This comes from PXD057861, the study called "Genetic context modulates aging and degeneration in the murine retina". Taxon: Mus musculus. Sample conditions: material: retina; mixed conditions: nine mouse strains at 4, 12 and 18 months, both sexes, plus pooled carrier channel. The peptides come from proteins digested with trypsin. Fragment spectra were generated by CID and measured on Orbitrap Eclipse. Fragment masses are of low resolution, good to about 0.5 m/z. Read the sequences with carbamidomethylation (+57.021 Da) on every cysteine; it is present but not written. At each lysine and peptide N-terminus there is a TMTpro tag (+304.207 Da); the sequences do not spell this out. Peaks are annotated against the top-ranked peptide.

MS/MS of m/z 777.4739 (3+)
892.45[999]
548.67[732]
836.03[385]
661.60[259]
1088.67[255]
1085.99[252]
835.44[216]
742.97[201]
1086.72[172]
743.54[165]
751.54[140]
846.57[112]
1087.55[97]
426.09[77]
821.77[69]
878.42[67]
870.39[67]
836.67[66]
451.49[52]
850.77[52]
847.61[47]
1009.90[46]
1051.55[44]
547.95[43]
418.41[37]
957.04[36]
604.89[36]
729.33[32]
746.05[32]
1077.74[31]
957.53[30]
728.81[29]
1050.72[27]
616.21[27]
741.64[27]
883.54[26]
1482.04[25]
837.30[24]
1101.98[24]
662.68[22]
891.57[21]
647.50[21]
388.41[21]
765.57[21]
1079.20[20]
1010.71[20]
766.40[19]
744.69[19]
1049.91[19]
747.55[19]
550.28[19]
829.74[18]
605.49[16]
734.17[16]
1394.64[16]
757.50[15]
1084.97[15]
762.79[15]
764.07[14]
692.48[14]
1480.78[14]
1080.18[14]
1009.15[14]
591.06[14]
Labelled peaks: [(451.49, "y(1)"), (548.67, "y(2)"), (661.60, "y(3)"), (846.57, "y(5)"), (1009.90, "y(6)"), (957.53, "y(11) 2+"), (418.41, "b(1)"), (850.77, "b(2)"), (426.09, "b(2) 2+"), (742.97, "b(7) 2+"), (835.44, "b(9) 2+"), (892.45, "b(10) 2+"), (662.68, "y(3) isotope"), (847.61, "y(5) isotope"), (1010.71, "y(6) isotope")]
Rank 1: LKPTCLYGQLPK
Chance of being right: 99%
Mods: only the fixed ones
Formula: C89[13C]21H183N19[15N]6O26S
Calculated monoisotopic mass: 2329.4013 Da
Matched intensity: 53%
Cleavages seen: 7 of 11
Observed mass: 2329.400 Da